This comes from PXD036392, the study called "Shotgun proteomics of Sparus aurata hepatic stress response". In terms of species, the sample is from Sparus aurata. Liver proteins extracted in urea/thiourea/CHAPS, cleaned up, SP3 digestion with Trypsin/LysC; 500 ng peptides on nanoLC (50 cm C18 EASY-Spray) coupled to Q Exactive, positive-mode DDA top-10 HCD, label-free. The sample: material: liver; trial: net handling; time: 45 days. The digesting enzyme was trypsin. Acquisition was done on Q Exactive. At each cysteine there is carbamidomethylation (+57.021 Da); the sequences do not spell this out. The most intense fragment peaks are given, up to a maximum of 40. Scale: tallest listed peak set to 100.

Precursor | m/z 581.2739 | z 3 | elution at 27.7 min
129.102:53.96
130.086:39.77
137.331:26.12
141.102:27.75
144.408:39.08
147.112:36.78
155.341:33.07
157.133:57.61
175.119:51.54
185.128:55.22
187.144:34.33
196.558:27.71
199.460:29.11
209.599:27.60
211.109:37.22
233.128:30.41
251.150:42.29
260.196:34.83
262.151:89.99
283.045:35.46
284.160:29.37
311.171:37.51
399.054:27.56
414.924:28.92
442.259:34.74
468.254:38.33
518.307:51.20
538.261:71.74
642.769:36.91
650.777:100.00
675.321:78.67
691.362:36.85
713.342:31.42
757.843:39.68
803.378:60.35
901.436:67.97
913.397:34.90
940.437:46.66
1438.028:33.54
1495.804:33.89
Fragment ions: 175.119: y1; 262.151: y2; 538.261: y4; 675.321: y5; 803.378: y6; 940.437: y7; 650.777: y10++; 757.843: y12++; 211.109: b2-NH3; 311.171: b3-H2O
Ranking: {"LNTICAEHQHFESR": 0.99}
Formula: C73H112N24O24S | Intensity explained: 35% | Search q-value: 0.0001 | Protein: Unconventional myosin-Ib (MYO1B, A0A671UZT9) | Location: 476-489 | Species: Sparus aurata